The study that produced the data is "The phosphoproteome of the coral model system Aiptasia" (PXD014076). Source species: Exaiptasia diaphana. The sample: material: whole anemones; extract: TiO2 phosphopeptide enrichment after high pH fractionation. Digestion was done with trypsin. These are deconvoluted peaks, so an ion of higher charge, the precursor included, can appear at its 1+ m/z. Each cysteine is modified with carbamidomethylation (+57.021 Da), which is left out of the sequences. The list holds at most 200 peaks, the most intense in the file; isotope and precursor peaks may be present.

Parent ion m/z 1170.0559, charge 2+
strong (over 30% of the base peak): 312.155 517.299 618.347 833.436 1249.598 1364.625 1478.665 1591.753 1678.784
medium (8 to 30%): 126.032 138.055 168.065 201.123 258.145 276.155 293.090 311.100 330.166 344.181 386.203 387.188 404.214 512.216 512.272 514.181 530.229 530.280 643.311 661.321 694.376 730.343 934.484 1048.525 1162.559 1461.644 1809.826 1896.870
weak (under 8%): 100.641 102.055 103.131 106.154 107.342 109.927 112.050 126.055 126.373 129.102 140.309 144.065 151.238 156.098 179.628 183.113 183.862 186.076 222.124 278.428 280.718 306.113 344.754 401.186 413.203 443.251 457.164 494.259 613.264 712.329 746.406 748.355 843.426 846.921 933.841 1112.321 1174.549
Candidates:
#1 VTELSMSLNDSNNTSQTLQEK (99%)
Mods: none | Mass error: +0.6 ppm | Explained intensity: 75% | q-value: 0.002 | Source protein: Rootletin-like coiled-coil domain-containing protein (A0A913X998) | Position in protein: 1782-1802 | Measured neutral mass: 2338.097 Da
Peaks accounted for: Imm-E (102.055), y1-H2O (129.102), b2-H2O (183.113), b2 (201.123), y2-H2O (258.145), y2 (276.155), internal SMS (306.113), b3-H2O (312.155), b3 (330.166), internal TEL (344.181), y3-H2O (386.203), y3-NH3 (387.188), y3 (404.214), b4 (443.251), b5-H2O (512.272), y4 (517.299), b5 (530.280), y5 (618.347), b6-H2O (643.311), b6 (661.321), b7-H2O (730.343), y6 (746.406), b7 (748.355), y7 (833.436), b8-H2O (843.426), y8 (934.484), y9 (1048.525), y10 (1162.559), y11 (1249.598), y12 (1364.625), y13-NH3 (1461.644), y13 (1478.665), y14 (1591.753), y15 (1678.784), y16 (1809.826), y17 (1896.870)